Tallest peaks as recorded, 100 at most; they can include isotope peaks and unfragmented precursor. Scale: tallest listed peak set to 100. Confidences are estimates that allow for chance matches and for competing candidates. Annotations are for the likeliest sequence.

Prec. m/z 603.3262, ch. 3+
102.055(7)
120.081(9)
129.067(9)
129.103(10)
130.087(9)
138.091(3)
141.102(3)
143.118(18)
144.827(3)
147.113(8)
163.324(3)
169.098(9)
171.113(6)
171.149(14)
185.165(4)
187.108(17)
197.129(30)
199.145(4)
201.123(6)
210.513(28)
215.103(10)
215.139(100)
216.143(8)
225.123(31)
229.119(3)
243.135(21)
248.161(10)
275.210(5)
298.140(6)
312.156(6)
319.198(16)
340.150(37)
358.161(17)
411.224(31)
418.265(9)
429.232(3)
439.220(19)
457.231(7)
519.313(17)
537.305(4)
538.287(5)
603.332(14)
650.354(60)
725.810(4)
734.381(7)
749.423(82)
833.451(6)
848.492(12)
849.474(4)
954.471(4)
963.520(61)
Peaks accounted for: 102.055 imm(E), 120.081 imm(F), 129.103 y1-H2O, 130.087 y1-NH3, 147.113 y1, 201.123 y4-NH3^2+, 248.161 y2, 319.198 y3, 340.150 int(EID-H2O), 358.161 int(EID), 418.265 y4, 457.231 int(EIDV), 519.313 y5, 650.354 y6, 749.423 y7, 848.492 y8, 963.520 y9
Leading candidate: VFAEREIDVVMTVATK
Probability: 98%
PTMs: none | Elemental formula: C80H134N20O25S | Share of listed intensity explained: 46% | Cleavages seen: 9 of 15 | Neutral mass: 1806.957 Da | Peptide ends: one end was not made by the enzyme

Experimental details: The sample is from Bacillus subtilis subsp. subtilis str. 168. Sample conditions: strain: 168. Digestion was done with trypsin. The mass spectrometer used for acquisition was Q Exactive.